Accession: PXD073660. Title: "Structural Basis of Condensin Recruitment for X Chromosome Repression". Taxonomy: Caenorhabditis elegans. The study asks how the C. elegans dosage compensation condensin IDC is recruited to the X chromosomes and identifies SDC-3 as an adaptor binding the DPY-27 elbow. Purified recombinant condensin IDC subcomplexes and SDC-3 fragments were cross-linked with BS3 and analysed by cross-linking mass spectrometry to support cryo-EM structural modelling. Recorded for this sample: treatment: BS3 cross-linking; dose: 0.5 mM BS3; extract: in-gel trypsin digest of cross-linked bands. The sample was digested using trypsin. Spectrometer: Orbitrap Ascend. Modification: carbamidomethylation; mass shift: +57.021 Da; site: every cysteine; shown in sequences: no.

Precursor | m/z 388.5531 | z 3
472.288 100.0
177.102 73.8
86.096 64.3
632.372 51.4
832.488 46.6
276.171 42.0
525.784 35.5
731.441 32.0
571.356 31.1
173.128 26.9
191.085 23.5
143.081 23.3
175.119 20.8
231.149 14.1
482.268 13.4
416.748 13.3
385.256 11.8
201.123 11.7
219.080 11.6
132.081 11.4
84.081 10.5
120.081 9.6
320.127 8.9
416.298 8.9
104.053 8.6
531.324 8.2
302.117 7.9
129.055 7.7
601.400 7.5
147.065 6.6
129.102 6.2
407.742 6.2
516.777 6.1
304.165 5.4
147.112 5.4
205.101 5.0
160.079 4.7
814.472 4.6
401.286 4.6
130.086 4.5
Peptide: ISMTVTDRIK, near certain, 99%
Modified residues: none
Error: -0.4 ppm
Cleavages seen: 8 of 9
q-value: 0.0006
From protein: Zinc finger protein sdc-3 (sdc-3, P34706)
Protein positions: 1854-1863
Species: Caenorhabditis elegans
Precursor neutral mass: 1162.637 Da
Residues the ladder does not order: R8-I9
Matched peaks:
  147.11 y1
  416.30 y3
  531.32 y4
  632.37 y5
  731.44 y6
  832.49 y7
  416.75 y7++
  482.27 y8++
  525.78 y9++
  201.12 b2
  129.10 y1-H2O
  130.09 y1-NH3
  814.47 y7-H2O
  407.74 y7-H2O++
  516.78 y9-H2O++
  173.13 a2
  304.17 a3
  191.09 internal-SM-CO
  219.08 internal-SM
  302.12 internal-SMT-H2O
  320.13 internal-SMT
  84.08 imm. K-NH3
  86.10 imm. L/I
  104.05 imm. M